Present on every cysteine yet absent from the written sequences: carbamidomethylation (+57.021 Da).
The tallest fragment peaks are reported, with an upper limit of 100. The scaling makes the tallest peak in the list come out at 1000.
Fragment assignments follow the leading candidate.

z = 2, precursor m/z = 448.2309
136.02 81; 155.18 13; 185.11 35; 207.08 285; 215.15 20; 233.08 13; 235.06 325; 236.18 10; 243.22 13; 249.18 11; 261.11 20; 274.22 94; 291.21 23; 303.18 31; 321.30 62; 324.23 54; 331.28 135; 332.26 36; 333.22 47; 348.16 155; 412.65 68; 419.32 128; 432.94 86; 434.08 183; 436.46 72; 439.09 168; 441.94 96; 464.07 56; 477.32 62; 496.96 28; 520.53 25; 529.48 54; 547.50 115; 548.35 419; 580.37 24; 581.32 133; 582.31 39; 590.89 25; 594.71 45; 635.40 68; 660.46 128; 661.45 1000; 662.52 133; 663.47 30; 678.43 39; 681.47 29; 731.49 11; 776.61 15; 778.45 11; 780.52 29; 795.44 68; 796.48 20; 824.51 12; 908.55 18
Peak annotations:
185.11 → y1 +R(+10)
332.26 → y2 +F
419.32 → y3 +S
548.35 → y4 +E
661.45 → y5 +L
235.06 → b2 +AY
348.16 → b3 +L
477.32 → b4 +E
207.08 → a2
331.28 → y5^2 or b3-NH3
439.09 → precursor-H2O^2
136.02 → immonium Y
662.52 → y5+i
Assignment: AYLESFR(+10)
Assignment confidence: 99%
PTMs: a heavy SILAC label on R7
Monoisotopic mass: 894.4475 Da
Precursor error: -0.3 ppm
Matched intensity: 60%
Bond coverage: 5 of 6
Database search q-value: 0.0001
From protein: UPF0291 protein SAV1341 (SAV1341, P60074)
Position in protein: 37-43
Species: Staphylococcus aureus
Measured neutral mass: 894.447 Da

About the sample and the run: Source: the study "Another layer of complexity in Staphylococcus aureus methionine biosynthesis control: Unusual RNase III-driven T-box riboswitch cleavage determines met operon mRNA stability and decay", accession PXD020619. Sample species: Staphylococcus aureus subsp. aureus str. Newman. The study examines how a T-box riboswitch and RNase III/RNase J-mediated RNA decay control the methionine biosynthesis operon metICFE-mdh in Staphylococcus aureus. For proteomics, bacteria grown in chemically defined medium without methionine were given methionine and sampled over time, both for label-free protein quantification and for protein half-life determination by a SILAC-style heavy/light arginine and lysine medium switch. The sample: strain: Newman; material: cells; medium: chemically defined medium without methionine; treatment: methionine addition after methionine deprivation; dose: 10 mM methionine. The protease here was trypsin. Expect fragment mass errors of up to 0.5 m/z.